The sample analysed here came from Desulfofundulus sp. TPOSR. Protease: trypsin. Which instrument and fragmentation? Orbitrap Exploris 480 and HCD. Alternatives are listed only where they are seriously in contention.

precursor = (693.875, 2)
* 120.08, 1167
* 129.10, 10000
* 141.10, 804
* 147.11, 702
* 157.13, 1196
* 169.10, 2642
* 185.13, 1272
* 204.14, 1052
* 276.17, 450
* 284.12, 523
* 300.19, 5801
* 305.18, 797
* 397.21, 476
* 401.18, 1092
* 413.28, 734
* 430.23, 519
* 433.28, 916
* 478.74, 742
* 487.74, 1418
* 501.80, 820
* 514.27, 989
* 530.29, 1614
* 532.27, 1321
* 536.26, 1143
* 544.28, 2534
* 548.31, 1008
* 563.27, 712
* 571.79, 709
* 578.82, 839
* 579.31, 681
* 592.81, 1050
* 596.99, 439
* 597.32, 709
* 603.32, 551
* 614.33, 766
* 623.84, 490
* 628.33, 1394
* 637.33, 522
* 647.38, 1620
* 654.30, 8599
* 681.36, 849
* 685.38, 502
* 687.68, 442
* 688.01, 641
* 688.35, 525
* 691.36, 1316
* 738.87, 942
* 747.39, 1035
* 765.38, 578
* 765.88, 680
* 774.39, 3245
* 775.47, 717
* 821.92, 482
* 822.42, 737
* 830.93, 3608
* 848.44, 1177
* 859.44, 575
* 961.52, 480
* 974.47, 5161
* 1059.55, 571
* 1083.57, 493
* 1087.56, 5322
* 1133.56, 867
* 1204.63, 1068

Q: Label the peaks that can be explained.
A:
| m/z | ion |
|---|---|
| 300.19 | y_3 +PAL |
| 413.28 | y_4 +L |
| 563.27 | b_5 |
| 691.36 | b_6 +K |
| 859.44 | b_8 +PA |
| 430.23 | b_8++ |
| 974.47 | b_9 +D |
| 487.74 | b_9++ |
| 1087.56 | b_10 +L |
| 544.28 | b_10++ |
| 592.81 | b_11++ +P |
| 628.33 | b_12++ +A |
| 185.13 | y_2-H2O |
| 284.12 | int. PAD |
| 397.21 | int. PADL |

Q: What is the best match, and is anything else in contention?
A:
1. GYRGEKPADLPAL: firm

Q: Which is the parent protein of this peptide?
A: CoA-binding protein (GFC01_05605, A0A6N7IP32, Desulfofundulus thermobenzoicus), residues 646 to 658; number of other genes with the same peptide: 1.

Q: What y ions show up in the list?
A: y3 and y4.

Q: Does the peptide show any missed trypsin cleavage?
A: Missed cleavage count: 1; located after R3.